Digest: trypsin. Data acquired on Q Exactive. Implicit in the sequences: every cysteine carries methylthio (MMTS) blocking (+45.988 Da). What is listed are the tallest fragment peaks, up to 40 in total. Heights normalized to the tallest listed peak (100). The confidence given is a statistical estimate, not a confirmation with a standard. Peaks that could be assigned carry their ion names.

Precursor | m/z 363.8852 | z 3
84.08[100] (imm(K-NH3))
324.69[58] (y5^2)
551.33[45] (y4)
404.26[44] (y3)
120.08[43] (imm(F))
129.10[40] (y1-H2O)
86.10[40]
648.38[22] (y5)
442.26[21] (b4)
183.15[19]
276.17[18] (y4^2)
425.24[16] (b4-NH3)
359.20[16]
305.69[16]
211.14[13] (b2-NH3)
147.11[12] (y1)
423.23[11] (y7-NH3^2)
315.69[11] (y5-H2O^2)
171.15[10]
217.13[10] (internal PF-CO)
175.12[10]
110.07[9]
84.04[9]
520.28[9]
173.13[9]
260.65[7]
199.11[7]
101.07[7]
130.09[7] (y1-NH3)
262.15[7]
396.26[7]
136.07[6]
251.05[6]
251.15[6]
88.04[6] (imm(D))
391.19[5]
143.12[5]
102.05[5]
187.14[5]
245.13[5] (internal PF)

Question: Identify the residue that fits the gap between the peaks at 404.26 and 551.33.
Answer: The two peaks differ by 147.07; this matches phenylalanine (F), residue mass 147.07.

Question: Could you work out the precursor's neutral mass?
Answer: (m/z − 1.00728) × 3 = 1088.634 Da.

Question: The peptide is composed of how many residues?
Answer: 9 residues in total.

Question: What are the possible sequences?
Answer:
- KVVDPFTRK (very high)

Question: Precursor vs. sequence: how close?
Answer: With a calculated m/z of 363.8854, the error comes to -0.4 ppm.

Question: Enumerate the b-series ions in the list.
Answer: b4.

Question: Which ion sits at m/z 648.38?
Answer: m/z 648.38 corresponds to y5, i.e. the last 5 residues (PFTRK), charge 1+.

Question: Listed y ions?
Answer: y1, y3, y4 and y5.